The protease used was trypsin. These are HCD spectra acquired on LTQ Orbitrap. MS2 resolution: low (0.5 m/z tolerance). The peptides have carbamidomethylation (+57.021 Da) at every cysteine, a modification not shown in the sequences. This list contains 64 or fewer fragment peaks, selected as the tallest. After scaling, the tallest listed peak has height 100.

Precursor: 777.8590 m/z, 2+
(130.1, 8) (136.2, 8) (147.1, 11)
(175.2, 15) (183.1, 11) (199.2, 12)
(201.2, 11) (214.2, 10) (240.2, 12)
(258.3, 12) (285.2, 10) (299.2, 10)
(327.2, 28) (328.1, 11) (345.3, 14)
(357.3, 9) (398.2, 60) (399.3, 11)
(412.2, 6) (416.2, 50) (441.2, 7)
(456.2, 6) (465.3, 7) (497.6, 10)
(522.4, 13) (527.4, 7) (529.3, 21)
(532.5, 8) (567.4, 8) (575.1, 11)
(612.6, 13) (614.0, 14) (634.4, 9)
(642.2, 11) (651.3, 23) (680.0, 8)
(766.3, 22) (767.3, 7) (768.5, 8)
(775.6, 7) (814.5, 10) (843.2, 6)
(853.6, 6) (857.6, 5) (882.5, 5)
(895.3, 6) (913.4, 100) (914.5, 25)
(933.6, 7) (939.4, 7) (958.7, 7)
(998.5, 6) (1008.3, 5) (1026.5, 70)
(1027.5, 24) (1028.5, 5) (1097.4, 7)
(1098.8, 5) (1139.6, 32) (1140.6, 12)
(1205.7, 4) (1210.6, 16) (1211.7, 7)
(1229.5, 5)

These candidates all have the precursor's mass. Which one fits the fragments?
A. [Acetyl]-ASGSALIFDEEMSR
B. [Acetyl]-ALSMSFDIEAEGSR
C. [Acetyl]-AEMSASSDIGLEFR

A
Matches (b and y ions) = 14 for A, 2 for B and 2 for C.

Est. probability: 99%
Peaks accounted for: y7 (913.4), y8 (1026.5), b5-H2O (398.2), b5 (416.2), y9 (1139.6), b4-H2O (327.2), y7 isotope (914.5), y8 isotope (1027.5), y5 (651.3), y6 (766.3), b6 (529.3), y10 (1210.6), y1 (175.2), b4 (345.3), y4 (522.4), b3-H2O (240.2), y9 isotope (1140.6), b3 (258.3), b5-H2O isotope (399.3), b2 (201.2), b2-H2O (183.1), b7 (642.2), y5-NH3 (634.4), y6 isotope (767.3), y10 isotope (1211.7), y7-H2O (895.3)